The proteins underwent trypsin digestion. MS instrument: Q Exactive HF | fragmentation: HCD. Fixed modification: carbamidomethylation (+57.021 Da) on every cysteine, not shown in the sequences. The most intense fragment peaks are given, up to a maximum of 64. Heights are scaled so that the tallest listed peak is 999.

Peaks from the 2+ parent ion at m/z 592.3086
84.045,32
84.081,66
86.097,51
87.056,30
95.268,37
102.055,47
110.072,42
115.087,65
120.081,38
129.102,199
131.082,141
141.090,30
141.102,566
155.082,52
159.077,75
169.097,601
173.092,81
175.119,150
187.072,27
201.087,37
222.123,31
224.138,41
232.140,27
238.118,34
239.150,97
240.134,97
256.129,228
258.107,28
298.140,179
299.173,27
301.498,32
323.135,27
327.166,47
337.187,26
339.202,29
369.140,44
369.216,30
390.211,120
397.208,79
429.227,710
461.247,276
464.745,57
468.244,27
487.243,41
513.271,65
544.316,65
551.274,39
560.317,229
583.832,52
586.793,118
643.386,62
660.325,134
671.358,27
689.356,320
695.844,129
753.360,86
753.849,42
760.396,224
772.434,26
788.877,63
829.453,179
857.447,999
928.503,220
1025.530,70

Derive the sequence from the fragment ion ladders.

Precursor record: m/z 592.3086 | charge 2+ | neutral mass 1182.603 Da.

y ladder (C-terminus first), start = water + proton (19.018):
y1 175.119: +156.101 = R
y2 232.140: +57.021 = G
y4 390.211: +158.071 = a gap that fits A + S, or G + T (order open)
y5 461.247: +71.036 = A
y6 560.317: +99.070 = V
y7 689.356: +129.039 = E
y8 760.396: +71.040 = A
y9 857.447: +97.051 = P
y11 1025.530: +168.083 = a gap that fits A + P (order open)
Last y ion to whole peptide (MH+): 158.08 = a gap that fits A + S, or G + T (order open)

Stepping through the b ions from the N-terminus, beginning from a proton (1.007):
b2 159.077: +158.070 = a gap that fits A + S, or G + T (order open)
b3 256.129: +97.052 = P
b4 327.166: +71.037 = A

Partial sequence: {158.070}PAPAEVA{158.071}GR.

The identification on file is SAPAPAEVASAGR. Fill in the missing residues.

SA accounts for the 158.070 gap (calc. 158.069).
SA accounts for the 158.071 gap (calc. 158.069).
Peptide mass: 1182.599 Da (calculated).

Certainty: near certain
Matched peaks:
mz,ion
175.119,y1
232.140,y2
390.211,y4
461.247,y5
560.317,y6
689.356,y7
760.396,y8
857.447,y9
429.227,y9²⁺
464.745,y10²⁺
1025.530,y11
513.271,y11²⁺
159.077,b2
256.129,b3
327.166,b4
238.118,b3-H2O
131.082,a2
299.173,a4
141.102,internal AP-CO
169.097,internal AP
173.092,internal AE-CO
201.087,internal AE
240.134,internal APA
298.140,internal PAE
337.187,internal APAP
397.208,internal PAEV
468.244,internal PAEVA
84.045,E-H2O immonium
102.055,E immonium